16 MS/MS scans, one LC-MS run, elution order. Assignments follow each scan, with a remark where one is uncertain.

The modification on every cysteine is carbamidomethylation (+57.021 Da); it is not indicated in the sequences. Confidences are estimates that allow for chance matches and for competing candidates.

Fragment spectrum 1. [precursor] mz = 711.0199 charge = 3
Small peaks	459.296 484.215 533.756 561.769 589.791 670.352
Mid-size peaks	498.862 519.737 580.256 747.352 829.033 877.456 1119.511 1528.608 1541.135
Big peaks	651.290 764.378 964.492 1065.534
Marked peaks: y5 at 580.256; y6 +A at 651.290; y7 +I at 764.378; y8 +I at 877.456; y9 +S at 964.492; y10 +T at 1065.534; b8 2+ at 484.215; b9 2+ +V at 533.756; y7-NH3 at 747.352
Candidates:
#1 EVMHNKNNVTSIIAGCTSR (prob. 0.90)
Backbone bonds with an ion: 7 of 18
Measured neutral mass: 2130.038 Da

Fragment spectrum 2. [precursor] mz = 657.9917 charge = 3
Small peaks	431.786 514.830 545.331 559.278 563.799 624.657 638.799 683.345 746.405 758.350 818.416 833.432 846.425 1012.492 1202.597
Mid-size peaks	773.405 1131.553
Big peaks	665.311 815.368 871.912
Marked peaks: y8 2+ at 559.278; y10 2+ +PD at 665.311; y12 2+ +AD at 758.350; y13 2+ +N at 815.368; y14 2+ +L at 871.912
Candidates:
#1 TKLNADPDREFYSYPR (prob. 0.90)
Backbone bonds with an ion: 5 of 15
Measured neutral mass: 1970.953 Da

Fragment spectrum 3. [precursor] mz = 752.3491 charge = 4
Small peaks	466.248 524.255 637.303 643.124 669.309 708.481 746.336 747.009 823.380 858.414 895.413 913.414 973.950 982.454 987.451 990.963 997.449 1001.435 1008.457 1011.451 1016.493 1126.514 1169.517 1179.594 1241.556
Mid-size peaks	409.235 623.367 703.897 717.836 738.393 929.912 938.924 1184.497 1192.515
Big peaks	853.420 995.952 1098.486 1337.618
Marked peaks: y3 +PHR at 409.235; y5 +LT at 623.367; y6 +D at 738.393; y7 +D at 853.420; y8 +Y at 1016.493; b14 2+ at 823.380; b16 2+ +SG at 895.413; b17 2+ +S at 938.924; b18 2+ +N at 995.952; b21 2+ +YDD at 1192.515; b9-NH3 2+ at 524.255; b17-H2O 2+ at 929.912; b18-NH3 2+ at 987.451
Candidates:
#1 FSSLEKPQFDHQNSSGSNYDDLTPHR (prob. 0.90)
Backbone bonds with an ion: 8 of 25
Measured neutral mass: 3005.367 Da

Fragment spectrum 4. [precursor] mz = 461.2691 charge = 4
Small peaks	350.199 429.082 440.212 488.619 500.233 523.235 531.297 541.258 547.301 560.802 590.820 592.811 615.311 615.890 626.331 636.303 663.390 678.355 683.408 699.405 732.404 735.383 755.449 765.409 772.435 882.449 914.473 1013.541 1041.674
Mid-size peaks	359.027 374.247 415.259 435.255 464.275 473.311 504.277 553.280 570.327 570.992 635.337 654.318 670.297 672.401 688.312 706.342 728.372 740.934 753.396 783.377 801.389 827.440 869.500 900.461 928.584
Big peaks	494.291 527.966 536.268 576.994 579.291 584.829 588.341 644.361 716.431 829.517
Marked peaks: y3 +NLK at 374.247; y4 +V at 473.311; y5 +D at 588.341; y6 +K at 716.431; y7 +I at 829.517; y7 2+ at 415.259; y8 +V at 928.584; y9 +I at 1041.674; y12 2+ +NST at 672.401; y13 2+ +H at 740.934; y13 3+ at 494.291; y14 3+ +T at 527.966; y15 3+ +F at 576.994; b7 at 801.389; b8 +I at 914.473; b9 +V at 1013.541; y5-H2O at 570.327; y6-NH3 at 699.405; y6-NH3 2+ at 350.199; y12-H2O 2+ at 663.390; y13-NH3 2+ at 732.404; b7-H2O at 783.377
Candidates:
#1 IFTHNSTIVIKDVNLK (prob. 0.99)
Backbone bonds with an ion: 11 of 15
Measured neutral mass: 1841.047 Da

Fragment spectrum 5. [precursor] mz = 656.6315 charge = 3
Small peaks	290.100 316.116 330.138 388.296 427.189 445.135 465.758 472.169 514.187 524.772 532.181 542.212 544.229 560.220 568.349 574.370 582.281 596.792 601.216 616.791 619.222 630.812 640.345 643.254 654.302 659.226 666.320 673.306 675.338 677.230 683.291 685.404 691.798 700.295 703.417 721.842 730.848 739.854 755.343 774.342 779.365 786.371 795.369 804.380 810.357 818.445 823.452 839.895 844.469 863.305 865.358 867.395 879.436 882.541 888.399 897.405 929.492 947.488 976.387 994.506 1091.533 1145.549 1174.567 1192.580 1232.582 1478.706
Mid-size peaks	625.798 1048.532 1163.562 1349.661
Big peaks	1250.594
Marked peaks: y3 +LKK at 388.296; y4 +W at 574.370; y5 +E at 703.417; y6 +D at 818.445; y7 +E at 947.488; y8 +T at 1048.532; y8 2+ at 524.772; y9 +D at 1163.562; y9 2+ at 582.281; y10 +S at 1250.594; y10 2+ at 625.798; y11 +V at 1349.661; y11 2+ at 675.338; y12 +E at 1478.706; y12 2+ at 739.854; y13 2+ +E at 804.380; y14 2+ +A at 839.895; y15 2+ +D at 897.405; b3 +SSD at 290.100; b6 +AEE at 619.222; y5-H2O at 685.404; y9-H2O at 1145.549; y10-H2O at 1232.582; y10-H2O 2+ at 616.791; y12-H2O 2+ at 730.848; y13-H2O 2+ at 795.369; y15-H2O 2+ at 888.399; b5-H2O at 472.169; b6-H2O at 601.216; int(DAE) at 316.116
Candidates:
#1 SSDAEEVSDTEDEWLKK (prob. 0.99)
Backbone bonds with an ion: 13 of 16
Measured neutral mass: 1966.873 Da

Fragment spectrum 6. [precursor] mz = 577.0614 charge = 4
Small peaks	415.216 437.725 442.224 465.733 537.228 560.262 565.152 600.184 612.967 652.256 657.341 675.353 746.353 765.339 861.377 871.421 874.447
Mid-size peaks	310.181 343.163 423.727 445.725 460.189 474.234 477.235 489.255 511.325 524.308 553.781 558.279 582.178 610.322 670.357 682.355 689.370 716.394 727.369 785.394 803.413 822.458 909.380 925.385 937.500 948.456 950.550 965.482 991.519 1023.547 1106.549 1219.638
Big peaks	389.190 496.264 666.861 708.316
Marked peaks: y2 +YK at 310.181; y8 at 991.519; y8 2+ at 496.264; y9 +D at 1106.549; y9 2+ at 553.781; y10 +L at 1219.638; y10 2+ at 610.322; y11 2+ +I at 666.861; y12 2+ +V at 716.394; b6 at 727.369; b7 +F at 874.447; b7 2+ at 437.725; y17-H2O 2+ at 1023.547
Candidates:
#1 LQKENNFVILDVRPEAEYK (prob. 0.90)
Backbone bonds with an ion: 7 of 18
Measured neutral mass: 2304.216 Da

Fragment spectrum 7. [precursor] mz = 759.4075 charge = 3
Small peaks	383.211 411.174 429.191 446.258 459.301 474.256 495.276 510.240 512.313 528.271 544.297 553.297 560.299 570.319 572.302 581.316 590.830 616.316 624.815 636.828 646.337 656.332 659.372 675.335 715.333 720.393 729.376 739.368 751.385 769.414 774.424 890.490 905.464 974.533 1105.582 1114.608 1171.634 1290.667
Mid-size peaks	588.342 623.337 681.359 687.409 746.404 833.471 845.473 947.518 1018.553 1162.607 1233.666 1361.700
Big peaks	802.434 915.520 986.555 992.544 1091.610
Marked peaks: y4 at 459.301; y5 +E at 588.342; y6 +V at 687.409; y7 +D at 802.434; y8 +I at 915.520; y9 +A at 986.555; y10 +Q at 1114.608; y11 +G at 1171.634; b4 at 495.276; b5 +Q at 623.337; b6 +P at 720.393; b7 +L at 833.471; b8 +G at 890.490; b9 +G at 947.518; b9 2+ at 474.256; b10 +A at 1018.553; b11 +S at 1105.582; b11 2+ at 553.297; b12 +G at 1162.607; b13 +Q at 1290.667; b14 +A at 1361.700; b14 2+ at 681.359; y5-H2O at 570.319; b11-H2O 2+ at 544.297; b13-H2O 2+ at 636.828; b15-NH3 2+ at 729.376
Candidates:
#1 IMIHQPLGGASGQAIDVEIQAK (prob. 0.99)
Backbone bonds with an ion: 15 of 21
Measured neutral mass: 2275.201 Da

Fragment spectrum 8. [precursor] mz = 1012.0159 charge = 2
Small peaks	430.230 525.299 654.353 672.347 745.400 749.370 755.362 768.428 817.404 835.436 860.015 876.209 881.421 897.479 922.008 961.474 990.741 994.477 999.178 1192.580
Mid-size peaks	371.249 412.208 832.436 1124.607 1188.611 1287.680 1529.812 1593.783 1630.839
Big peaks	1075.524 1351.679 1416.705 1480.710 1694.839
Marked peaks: y7 at 745.400; y8 +S at 832.436; y9 +E at 961.474; y10 +N at 1075.524; y11 +I at 1188.611; y12 +Y at 1351.679; y13 +E at 1480.710; y14 +I at 1593.783; y15 +T at 1694.839; b4 at 430.230; b6 +IE at 672.347; b7 +Y at 835.436; y9-CH4SO at 897.479; y11-CH4SO at 1124.607; y13-CH4SO at 1416.705; y15-CH4SO at 1630.839; b5-H2O at 525.299; b6-H2O at 654.353; b7-H2O at 817.404
Candidates:
#1 TQVTIEYINESGAM[Oxidation]VPVR (prob. 0.99)
Backbone bonds with an ion: 9 of 17
Measured neutral mass: 2022.017 Da

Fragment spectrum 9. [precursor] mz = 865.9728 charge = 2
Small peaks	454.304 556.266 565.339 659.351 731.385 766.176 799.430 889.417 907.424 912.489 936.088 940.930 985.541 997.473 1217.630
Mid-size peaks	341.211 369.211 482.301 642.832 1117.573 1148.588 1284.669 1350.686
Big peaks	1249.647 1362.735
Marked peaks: y7 at 799.430; y9 +SV at 985.541; y10 +Y at 1148.588; y11 +T at 1249.647; y12 +L at 1362.735; b4 at 369.211; b5 +L at 482.301; b6-H2O at 565.339; a5 at 454.304
Candidates:
#1 SPALLTYSVDNNLVPK (prob. 0.90)
Backbone bonds with an ion: 5 of 15
Measured neutral mass: 1729.931 Da

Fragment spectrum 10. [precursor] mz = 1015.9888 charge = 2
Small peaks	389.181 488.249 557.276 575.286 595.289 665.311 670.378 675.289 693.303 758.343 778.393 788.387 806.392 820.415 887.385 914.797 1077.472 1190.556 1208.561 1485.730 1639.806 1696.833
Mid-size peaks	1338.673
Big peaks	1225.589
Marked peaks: y5 at 595.289; y6 +Y at 758.343; y7 +E at 887.385; y10 +PIQ at 1225.589; y11 +I at 1338.673; y12 +F at 1485.730; y14 +PG at 1639.806; y14 2+ at 820.415; y15 +G at 1696.833; b8 at 693.303; b9 +I at 806.392; y10-NH3 at 1208.561; b8-H2O at 675.289; b9-H2O at 788.387; a8 at 665.311; a9 at 778.393
Candidates:
#1 GGGYGPGFIPIQEYGSEFR (prob. 0.90)
Backbone bonds with an ion: 8 of 18
Measured neutral mass: 2029.963 Da

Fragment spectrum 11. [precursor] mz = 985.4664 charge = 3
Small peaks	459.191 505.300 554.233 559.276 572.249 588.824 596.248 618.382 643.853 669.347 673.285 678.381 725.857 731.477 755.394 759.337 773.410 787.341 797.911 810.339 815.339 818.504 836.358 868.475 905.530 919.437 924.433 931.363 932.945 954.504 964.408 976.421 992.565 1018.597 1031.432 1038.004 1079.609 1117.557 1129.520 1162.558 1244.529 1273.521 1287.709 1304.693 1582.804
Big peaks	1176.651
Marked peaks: y5 at 505.300; y6 +I at 618.382; y7 +L at 731.477; y8 +S at 818.504; y9 +S at 905.530; y10 +S at 992.565; y11 +S at 1079.609; y12 +P at 1176.651; y12 2+ at 588.824; y13 +Q at 1304.693; y15 +DY at 1582.804; b7 at 815.339; b11 at 1273.521; y13-H2O 2+ at 643.853; y22-NH3 2+ at 1162.558; b5-H2O at 596.248; a7 at 787.341; int(PDM[Oxidation]V) at 459.191; int(PSSSSL) at 559.276; int(PSWSN) at 572.249; int(PDM[Oxidation]VVD) at 673.285
Candidates:
#1 DQPSWSNPDM[Oxidation]VVDYQPSSSSLITIGSK (prob. 0.90)
Backbone bonds with an ion: 12 of 26
Measured neutral mass: 2953.377 Da

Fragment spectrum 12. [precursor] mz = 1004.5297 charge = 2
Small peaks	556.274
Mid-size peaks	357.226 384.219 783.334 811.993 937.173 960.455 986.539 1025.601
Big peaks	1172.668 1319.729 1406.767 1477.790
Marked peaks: y10 at 1025.601; y11 +F at 1172.668; y12 +F at 1319.729; y13 +S at 1406.767; y14 +A at 1477.790
Candidates:
#1 SSIGGEASFFDAVAAQIIPK (prob. 0.90)
Backbone bonds with an ion: 5 of 19
Measured neutral mass: 2007.045 Da

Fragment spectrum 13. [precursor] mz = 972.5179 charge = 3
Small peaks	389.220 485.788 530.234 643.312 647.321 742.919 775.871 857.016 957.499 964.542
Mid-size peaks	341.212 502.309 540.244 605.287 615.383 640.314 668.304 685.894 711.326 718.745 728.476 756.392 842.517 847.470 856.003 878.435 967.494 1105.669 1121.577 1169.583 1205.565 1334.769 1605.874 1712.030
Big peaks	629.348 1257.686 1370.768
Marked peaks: y11 at 1205.565; b3 +KM[Oxidation]I at 389.220; b4 +I at 502.309; b5 +L at 615.383; b6 +L at 728.476; b7 +N at 842.517; b8 2+ +Q at 485.788; b11 +ATD at 1257.686; b11 2+ at 629.348; b12 +I at 1370.768; b12 2+ at 685.894; b15 2+ +INL at 856.003; b15-NH3 2+ at 847.470; int(WQQS) at 530.234
Candidates:
#1 KM[Oxidation]IILLNQATDIINLWQQSGGNLTSQ (prob. 0.90)
Backbone bonds with an ion: 9 of 25
Measured neutral mass: 2914.532 Da

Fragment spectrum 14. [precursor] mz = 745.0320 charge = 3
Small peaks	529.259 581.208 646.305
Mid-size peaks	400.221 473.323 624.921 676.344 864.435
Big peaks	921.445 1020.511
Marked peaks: y6 at 676.344; y8 +ST at 864.435; y9 +G at 921.445; y10 +V at 1020.511
Candidates:
#1 NQFPTPFSFFVGSTFEGAPR (prob. 0.60)
Measured neutral mass: 2232.074 Da

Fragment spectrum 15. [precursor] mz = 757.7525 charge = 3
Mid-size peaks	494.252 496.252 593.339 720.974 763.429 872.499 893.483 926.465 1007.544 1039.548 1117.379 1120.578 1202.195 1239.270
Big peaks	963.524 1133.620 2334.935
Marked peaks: y4 at 494.252; y5 +V at 593.339; y7 +GI at 763.429; y9 +AE at 963.524; y11 +GL at 1133.620; b10 at 926.465; b11 +L at 1039.548
Candidates:
#1 IGNQIAGASNLVGLAEGIVFAEK (prob. 0.90)
Backbone bonds with an ion: 7 of 22
Measured neutral mass: 2270.236 Da

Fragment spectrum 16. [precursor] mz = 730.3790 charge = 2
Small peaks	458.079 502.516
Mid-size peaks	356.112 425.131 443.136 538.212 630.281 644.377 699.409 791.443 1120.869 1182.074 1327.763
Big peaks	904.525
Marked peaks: y5 at 644.377; y6 +F at 791.443; y7 +I at 904.525; b3 +[Gln->pyro-Glu]-QED at 356.112; b4 +S at 443.136; b4-H2O at 425.131; b5-H2O at 538.212
Candidates:
#1 [Gln->pyro-Glu]-QEDSIIFNLLER (prob. 0.90)
Backbone bonds with an ion: 5 of 11
Measured neutral mass: 1458.743 Da

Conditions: Sample from Arabidopsis thaliana. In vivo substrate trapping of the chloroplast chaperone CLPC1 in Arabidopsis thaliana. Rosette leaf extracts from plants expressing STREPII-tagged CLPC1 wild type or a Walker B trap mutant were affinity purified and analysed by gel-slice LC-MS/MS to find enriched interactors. Sample conditions: material: rosette leaf, StrepTactin affinity eluate. Protease for the digest: trypsin. Mass spectrometer: Q Exactive.